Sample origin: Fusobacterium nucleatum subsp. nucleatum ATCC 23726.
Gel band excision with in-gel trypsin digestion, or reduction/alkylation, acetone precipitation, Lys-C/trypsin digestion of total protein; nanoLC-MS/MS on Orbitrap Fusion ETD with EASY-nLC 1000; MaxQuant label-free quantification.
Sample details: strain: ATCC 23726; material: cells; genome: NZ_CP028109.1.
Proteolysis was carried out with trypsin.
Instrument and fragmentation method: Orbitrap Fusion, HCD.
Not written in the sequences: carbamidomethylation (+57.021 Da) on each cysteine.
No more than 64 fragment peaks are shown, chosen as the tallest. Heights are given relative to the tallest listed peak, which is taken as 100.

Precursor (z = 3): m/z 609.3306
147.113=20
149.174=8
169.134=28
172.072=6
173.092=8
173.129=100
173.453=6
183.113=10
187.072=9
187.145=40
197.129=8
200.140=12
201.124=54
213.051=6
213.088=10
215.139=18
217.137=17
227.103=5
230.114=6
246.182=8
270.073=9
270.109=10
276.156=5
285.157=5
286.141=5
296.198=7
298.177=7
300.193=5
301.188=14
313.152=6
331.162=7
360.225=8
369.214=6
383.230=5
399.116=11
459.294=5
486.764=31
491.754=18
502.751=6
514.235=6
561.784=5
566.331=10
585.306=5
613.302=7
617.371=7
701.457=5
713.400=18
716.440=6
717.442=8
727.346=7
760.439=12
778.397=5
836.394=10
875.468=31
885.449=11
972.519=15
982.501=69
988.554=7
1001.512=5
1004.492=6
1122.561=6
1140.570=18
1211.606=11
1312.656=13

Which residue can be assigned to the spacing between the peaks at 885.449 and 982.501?
Here the gap is 97.052, a match for proline (P) with its residue mass of 97.053.

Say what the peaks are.
147.113	y1
173.092	internal TA
173.129	a2
183.113	b2-H2O
187.145	internal TI-CO
197.129	internal TI-H2O
201.124	b2
215.139	internal TI
230.114	internal TAG
270.109	internal PGD
300.193	b3
313.152	internal GTPG
331.162	internal TAGT
383.230	b4-H2O
491.754	y9^2+
561.784	y11-H2O^2+
566.331	y5
713.400	y6
885.449	y8
982.501	y9
1122.561	y11-H2O
1140.570	y11
1211.606	y12
1312.656	y13

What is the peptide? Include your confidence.
TVVTITAGTPGDFGFSKK
Probability: 99%
Competing matches: n/a

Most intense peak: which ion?
The peak at m/z 173.129 belongs to a2, i.e. the first 2 residues (TV), charge 1+, minus CO.

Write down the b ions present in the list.
b2 and b3.

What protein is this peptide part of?
1-deoxy-D-xylulose-5-phosphate synthase (FN1464, Q8R606), residues 297 to 314.